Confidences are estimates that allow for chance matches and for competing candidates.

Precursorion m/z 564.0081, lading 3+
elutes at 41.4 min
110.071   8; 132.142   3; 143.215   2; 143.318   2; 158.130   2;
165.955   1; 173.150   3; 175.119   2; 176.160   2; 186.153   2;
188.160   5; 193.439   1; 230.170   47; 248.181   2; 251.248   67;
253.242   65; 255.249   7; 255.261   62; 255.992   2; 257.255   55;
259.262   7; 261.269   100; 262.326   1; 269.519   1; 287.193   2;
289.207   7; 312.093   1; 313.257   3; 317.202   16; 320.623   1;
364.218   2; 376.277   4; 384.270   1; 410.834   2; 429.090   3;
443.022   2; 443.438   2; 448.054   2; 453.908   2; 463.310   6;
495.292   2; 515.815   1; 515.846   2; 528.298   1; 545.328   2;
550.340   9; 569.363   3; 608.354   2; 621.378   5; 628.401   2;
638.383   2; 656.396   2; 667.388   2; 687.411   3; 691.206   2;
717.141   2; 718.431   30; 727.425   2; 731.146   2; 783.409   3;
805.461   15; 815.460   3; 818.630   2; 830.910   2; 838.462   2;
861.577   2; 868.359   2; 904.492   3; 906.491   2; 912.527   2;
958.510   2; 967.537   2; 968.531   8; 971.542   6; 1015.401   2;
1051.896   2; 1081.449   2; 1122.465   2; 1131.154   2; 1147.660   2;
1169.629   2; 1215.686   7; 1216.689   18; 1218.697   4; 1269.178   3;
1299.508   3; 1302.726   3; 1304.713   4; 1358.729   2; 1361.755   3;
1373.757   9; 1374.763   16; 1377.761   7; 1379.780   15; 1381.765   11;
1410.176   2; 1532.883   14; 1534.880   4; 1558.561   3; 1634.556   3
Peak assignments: 376.28 = y1 | 463.31 = y2 | 550.34 = y3 | 621.38 = y4 | 718.43 = y5 | 805.46 = y6 | 687.41 = y9(2+) | 317.20 = b1 | 528.30 = b3 | 289.21 = a1 | 230.17 = cleaved tag
Top hit: [+229.1629]-SPNK[+229.1629]SPASSK[+229.1629] (highly likely, 90%)
Modified residues: a TMT 6/10/11-plex tag on the N-terminus, a TMT 6/10/11-plex tag on K4 and a TMT 6/10/11-plex tag on K10; Theoretical neutral mass: 1689.0030 Da; Matched intensity: 18%; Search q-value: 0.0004; From protein: Non-homologous end-joining factor 1 (MGAL_10B068225, A0A8B6CY54); Protein positions: 226-235; Species: Mytilus galloprovincialis; Neutral mass: 1689.002 Da; Stretches of unproven order: P2-N3

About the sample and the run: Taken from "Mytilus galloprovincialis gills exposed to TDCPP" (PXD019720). The sample was sourced from Mytilus galloprovincialis. The sample: run type: fraction series; material: gills; mixed conditions: control, solvent control (acetone) and TDCPP 10 µg/L at 7 and 28 days; extract: high pH reversed-phase peptide fraction; fraction: fraction 7. Digestion: trypsin. The instrument was LTQ Orbitrap Elite.